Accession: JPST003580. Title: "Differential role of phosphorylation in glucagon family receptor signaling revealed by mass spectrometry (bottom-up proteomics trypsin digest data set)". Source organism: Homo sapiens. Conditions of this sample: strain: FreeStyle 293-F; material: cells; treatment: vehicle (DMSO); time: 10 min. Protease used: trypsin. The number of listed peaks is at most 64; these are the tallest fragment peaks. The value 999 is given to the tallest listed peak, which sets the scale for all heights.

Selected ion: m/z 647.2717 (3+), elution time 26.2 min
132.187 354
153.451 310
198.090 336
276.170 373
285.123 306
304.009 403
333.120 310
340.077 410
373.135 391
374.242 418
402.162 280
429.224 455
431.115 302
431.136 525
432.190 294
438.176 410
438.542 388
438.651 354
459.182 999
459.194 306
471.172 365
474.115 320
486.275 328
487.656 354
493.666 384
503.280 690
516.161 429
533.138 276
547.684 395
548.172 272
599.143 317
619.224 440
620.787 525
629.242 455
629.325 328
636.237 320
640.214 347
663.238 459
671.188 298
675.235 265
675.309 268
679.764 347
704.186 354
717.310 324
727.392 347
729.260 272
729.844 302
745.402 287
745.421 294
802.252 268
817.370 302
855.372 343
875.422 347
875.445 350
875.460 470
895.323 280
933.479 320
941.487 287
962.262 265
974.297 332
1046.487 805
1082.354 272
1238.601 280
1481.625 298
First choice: [+57.0215]-DASQC[+57.0215]QM[+15.9949]DGEEIEVQK
Assignment confidence: 35%
Labelled peaks: 374.24 is y3 +VQK; 503.28 is y4 +E; 745.40 is y6 +EI; 1046.49 is y9 +DGE; 1481.63 is y12 +C[+57.0215]QM[+15.9949]; 459.18 is b4; 619.22 is b5 +C[+57.0215]; 727.39 is y6-18; 429.22 is y7-17^2+; 729.26 is b6-18